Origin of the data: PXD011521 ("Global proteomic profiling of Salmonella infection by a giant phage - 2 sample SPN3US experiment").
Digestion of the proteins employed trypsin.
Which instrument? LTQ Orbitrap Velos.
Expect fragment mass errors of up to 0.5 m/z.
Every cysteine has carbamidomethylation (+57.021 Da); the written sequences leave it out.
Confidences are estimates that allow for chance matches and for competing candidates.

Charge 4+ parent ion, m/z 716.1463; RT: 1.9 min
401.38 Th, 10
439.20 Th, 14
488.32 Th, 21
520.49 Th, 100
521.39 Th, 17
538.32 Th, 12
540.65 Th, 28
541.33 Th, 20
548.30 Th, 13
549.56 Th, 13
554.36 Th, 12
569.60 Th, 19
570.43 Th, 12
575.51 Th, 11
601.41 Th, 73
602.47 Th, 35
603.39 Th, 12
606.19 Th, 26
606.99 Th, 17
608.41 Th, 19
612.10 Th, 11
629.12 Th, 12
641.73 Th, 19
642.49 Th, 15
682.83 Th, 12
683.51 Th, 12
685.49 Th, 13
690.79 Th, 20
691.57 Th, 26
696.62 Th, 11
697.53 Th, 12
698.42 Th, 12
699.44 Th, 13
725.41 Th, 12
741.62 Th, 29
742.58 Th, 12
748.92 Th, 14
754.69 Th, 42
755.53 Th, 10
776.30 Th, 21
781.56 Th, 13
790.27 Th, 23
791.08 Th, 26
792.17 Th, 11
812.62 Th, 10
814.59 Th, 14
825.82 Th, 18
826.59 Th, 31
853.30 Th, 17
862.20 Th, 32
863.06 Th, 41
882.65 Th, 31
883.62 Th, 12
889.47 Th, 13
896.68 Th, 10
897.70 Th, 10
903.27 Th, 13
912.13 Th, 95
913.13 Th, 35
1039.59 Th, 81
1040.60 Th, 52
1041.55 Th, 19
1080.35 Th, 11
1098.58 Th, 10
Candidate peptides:
1) AQILQQ[+0.9840]AGTSVLAQANQVPQNVLSLLR - about even, 40%
2) AQ[+0.9840]ILQQAGTSVLAQANQVPQNVLSLLR - less likely, 15%
3) AQILQ[+0.9840]QAGTSVLAQANQVPQNVLSLLR - less likely, 10%
4) AQILQQAGTSVLAQ[+0.9840]ANQVPQNVLSLLR - less likely, 10%
Same sequence; the site is what is uncertain.
Fragment assignments for the leading candidate:
401.38 Th, 10 y3
439.20 Th, 14 none
488.32 Th, 21 y4
520.49 Th, 100 y9 2+
521.39 Th, 17 none
538.32 Th, 12 none
540.65 Th, 28 none
541.33 Th, 20 none
548.30 Th, 13 none
549.56 Th, 13 none
554.36 Th, 12 b5
569.60 Th, 19 none
570.43 Th, 12 none
575.51 Th, 11 none
601.41 Th, 73 y5
602.47 Th, 35 y5 13C
603.39 Th, 12 none
606.19 Th, 26 none
606.99 Th, 17 none
608.41 Th, 19 none
612.10 Th, 11 none
629.12 Th, 12 none
641.73 Th, 19 none
642.49 Th, 15 none
682.83 Th, 12 none
683.51 Th, 12 none
685.49 Th, 13 none
690.79 Th, 20 none
691.57 Th, 26 none
696.62 Th, 11 none
697.53 Th, 12 none
698.42 Th, 12 none
699.44 Th, 13 none
725.41 Th, 12 none
741.62 Th, 29 b15 2+
742.58 Th, 12 none
748.92 Th, 14 none
754.69 Th, 42 none
755.53 Th, 10 none
776.30 Th, 21 none
781.56 Th, 13 none
790.27 Th, 23 none
791.08 Th, 26 none
792.17 Th, 11 none
812.62 Th, 10 none
814.59 Th, 14 y7
825.82 Th, 18 none
826.59 Th, 31 none
853.30 Th, 17 none
862.20 Th, 32 none
863.06 Th, 41 none
882.65 Th, 31 y16 2+
883.62 Th, 12 none
889.47 Th, 13 none
896.68 Th, 10 none
897.70 Th, 10 none
903.27 Th, 13 none
912.13 Th, 95 b18 2+
913.13 Th, 35 none
1039.59 Th, 81 y9
1040.60 Th, 52 y9 13C
1041.55 Th, 19 none
1080.35 Th, 11 none
1098.58 Th, 10 b11